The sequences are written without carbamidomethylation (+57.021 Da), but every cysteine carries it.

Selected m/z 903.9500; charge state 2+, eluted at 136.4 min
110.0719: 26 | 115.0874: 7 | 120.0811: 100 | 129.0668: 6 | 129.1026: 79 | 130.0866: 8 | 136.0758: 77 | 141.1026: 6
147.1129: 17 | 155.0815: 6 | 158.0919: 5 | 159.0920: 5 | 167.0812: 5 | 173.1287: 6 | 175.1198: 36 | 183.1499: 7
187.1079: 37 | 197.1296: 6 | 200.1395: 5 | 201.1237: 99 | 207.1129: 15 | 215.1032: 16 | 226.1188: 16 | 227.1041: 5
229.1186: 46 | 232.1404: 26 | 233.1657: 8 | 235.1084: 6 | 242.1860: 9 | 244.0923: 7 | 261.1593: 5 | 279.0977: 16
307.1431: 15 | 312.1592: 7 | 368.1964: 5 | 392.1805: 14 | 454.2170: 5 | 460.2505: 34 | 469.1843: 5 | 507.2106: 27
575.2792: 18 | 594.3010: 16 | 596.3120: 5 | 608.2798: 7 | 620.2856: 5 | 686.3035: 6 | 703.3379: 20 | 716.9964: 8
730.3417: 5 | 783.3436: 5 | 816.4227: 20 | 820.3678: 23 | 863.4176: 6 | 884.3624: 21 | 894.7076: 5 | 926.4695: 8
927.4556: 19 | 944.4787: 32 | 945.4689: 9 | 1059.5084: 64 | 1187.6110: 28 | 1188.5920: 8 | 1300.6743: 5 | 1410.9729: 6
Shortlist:
1. DIYDLKDQIQDVEGR	secure, 99%
PTMs: none
Error: +3.3 ppm
Bond coverage: 12 of 14
Neutral mass: 1805.885 Da
Assigned peaks: 136.0758 Imm-Y; 158.0919 y1-NH3; 175.1198 y1; 187.1079 int(DV-CO); 201.1237 a2; 215.1032 int(DV); 229.1186 b2; 232.1404 y2; 242.1860 int(LK); 244.0923 int(DQ); 279.0977 int(YD); 392.1805 b3; 460.2505 y4; 507.2106 b4; 575.2792 y5; 594.3010 y10²⁺; 620.2856 b5; 686.3035 y6-NH3; 703.3379 y6; 816.4227 y7; 863.4176 b7; 926.4695 y8-H2O; 927.4556 y8-NH3; 944.4787 y8; 1059.5084 y9; 1187.6110 y10; 1300.6743 y11

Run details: Sample source (organism): Homo sapiens. Sample details: strain: primary human umbilical vein endothelial cells (HUVEC); material: cells; extract: nuclear protein fraction; treatment: untreated control; method: Q Exactive, data-dependent label-free. Protein cleavage by trypsin. MS2 fragmentation method: HCD.